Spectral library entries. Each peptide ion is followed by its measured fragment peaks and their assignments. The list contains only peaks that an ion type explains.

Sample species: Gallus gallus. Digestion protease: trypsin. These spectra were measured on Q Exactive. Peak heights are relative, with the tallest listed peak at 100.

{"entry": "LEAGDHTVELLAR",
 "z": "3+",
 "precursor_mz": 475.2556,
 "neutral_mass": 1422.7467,
 "ions": [[102.06, 28, "immonium E"], [110.07, 75, "immonium H"], [112.09, 7, "immonium R-NH3"], [157.11, 22, "y1-H2O"], [175.12, 67, "y1"], [215.14, 100, "a2"], [225.12, 25, "b2-H2O"], [243.13, 37, "b2"], [246.16, 7, "y2"], [359.24, 13, "y3"], [381.15, 6, "AGDH internal"], [460.77, 22, "y8-H2O++"], [469.78, 23, "y8++"], [472.32, 13, "y4"], [582.31, 18, "y11-H2O++"], [591.32, 22, "y11++"], [601.37, 31, "y5"], [700.44, 32, "y6"], [801.48, 47, "y7"]]}
Match confidence: 99%

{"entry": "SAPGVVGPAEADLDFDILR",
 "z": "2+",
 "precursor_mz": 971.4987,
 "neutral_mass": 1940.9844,
 "ions": [[102.05, 3, "immonium E"], [120.08, 10, "immonium F"], [175.12, 17, "y1"], [228.13, 4, "a3"], [254.15, 54, "PGV internal"], [271.18, 3, "y2-NH3"], [288.20, 8, "y2"], [295.14, 8, "b4-H2O"], [313.15, 9, "b4"], [353.22, 20, "PGVV internal"], [384.22, 6, "a5"], [394.21, 10, "b5-H2O"], [401.29, 14, "y3"], [410.24, 7, "PGVVG internal"], [412.22, 12, "b5"], [493.28, 4, "b6-H2O"], [511.29, 4, "b6"], [516.31, 3, "y4"], [663.38, 15, "y5"], [778.41, 7, "y6"], [892.47, 52, "y17++"], [1006.52, 13, "y8"], [1077.55, 20, "y9"], [1206.59, 11, "y10"], [1374.69, 53, "y12"], [1431.71, 100, "y13"], [1530.78, 48, "y14"]]}
Match confidence: 99%